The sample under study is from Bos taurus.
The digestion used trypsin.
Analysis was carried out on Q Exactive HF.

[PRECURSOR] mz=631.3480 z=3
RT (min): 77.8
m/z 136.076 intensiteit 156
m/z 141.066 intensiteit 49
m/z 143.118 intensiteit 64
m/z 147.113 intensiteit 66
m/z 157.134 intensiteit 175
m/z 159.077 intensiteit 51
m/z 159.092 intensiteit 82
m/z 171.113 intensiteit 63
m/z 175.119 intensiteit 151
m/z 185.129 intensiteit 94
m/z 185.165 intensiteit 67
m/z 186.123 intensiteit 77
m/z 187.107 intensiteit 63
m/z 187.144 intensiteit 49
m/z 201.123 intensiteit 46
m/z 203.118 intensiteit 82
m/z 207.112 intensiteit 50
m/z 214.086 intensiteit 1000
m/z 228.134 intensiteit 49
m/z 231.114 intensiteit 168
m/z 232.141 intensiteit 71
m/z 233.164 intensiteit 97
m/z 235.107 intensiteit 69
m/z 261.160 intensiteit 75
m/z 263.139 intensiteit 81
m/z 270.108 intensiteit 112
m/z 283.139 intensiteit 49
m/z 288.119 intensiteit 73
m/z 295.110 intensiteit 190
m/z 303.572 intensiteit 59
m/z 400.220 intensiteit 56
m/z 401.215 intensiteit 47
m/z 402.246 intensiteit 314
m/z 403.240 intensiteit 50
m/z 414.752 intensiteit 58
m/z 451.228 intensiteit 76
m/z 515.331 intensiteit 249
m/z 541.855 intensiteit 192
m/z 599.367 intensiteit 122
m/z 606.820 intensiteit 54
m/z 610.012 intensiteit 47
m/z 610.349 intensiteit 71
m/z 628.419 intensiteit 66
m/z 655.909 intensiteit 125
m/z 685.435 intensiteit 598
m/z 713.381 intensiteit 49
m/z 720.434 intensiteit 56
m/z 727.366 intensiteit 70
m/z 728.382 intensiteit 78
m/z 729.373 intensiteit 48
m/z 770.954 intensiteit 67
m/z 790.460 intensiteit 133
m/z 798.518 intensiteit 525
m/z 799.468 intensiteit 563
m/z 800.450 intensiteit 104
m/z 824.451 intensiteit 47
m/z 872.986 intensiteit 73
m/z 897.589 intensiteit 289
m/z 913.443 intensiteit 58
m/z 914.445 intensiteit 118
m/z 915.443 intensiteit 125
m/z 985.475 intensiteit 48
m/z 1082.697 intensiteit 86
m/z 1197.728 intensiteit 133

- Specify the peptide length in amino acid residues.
  The peptide has 18 residues.

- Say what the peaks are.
  685.44 (y7), 799.47 (y16^2), 798.52 (y8), 402.25 (y4), 897.59 (y9), 515.33 (y5), 541.86 (y11^2), 295.11 (b2), 231.11 (b2-CH4SO), 175.12 (y1), 790.46 (y16-H2O^2), 1197.73 (y12), 655.91 (y13^2), 599.37 (y12^2), 270.11 (internal GTE-H2O), 1082.70 (y11), 186.12 (internal GK), 872.99 (y17^2), 288.12 (internal GTE), 232.14 (y2), 610.35 (prec-CH4SO^3+i), 770.95 (y15^2), 628.42 (y6), 143.12 (internal LG-CO), 171.11 (internal LG), 400.22 (internal N[+0.9840]GKV), 720.43 (y14^2), 159.08 (internal GT), 141.07 (internal GT-H2O), 228.13 (internal GLG), 610.01 (prec-CH4SO^3)

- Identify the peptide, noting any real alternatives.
  FM[+15.9949]GTELN[+0.9840]GKVLGILGLGR
Certainty: 99%
Lower-ranked matches: none

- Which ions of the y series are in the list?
  y1, y2, y4, y5, y6, y7, y8, y9, y11, y12, y13, y14, y15, y16 and y17.

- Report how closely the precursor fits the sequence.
  Calc. m/z 631.3485, error -0.8 ppm.

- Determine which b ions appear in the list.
  b2.